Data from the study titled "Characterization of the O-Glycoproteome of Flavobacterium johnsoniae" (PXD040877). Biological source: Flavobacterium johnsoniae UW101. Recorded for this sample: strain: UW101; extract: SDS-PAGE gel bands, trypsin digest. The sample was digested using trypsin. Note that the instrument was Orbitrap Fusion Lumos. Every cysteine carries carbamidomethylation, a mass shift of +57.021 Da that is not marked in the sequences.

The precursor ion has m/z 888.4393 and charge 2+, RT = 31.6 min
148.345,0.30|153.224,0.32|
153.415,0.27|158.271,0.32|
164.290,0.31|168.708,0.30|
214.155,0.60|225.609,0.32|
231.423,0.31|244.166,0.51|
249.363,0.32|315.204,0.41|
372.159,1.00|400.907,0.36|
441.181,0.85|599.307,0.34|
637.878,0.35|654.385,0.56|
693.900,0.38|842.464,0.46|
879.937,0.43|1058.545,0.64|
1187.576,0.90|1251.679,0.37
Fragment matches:
mz,ion
244.166,y2 +PK
315.204,y3 +A
654.385,y6 +PLE
842.464,y8 +ST
1058.545,y10 +TD
1187.576,y11 +E
372.159,b3-NH3
214.155,a2
879.937,precursor-NH3++
Sequence: QIM(+15.99)SIETDSTPLEAPK, fairly high, 90%
Modified residues: oxidation on M3
Molecular formula: C75H126N18O29S
Theoretical neutral mass: 1774.8659 Da
Intensity explained: 50%
Bonds covered: 6 of 15
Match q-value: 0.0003
Protein: Tryptophan--tRNA ligase (Fjoh_0990, A5FLA4)
Stretches of unproven order: Q1-I5, T7-D8, S9-T10, P11-E13, P15-K16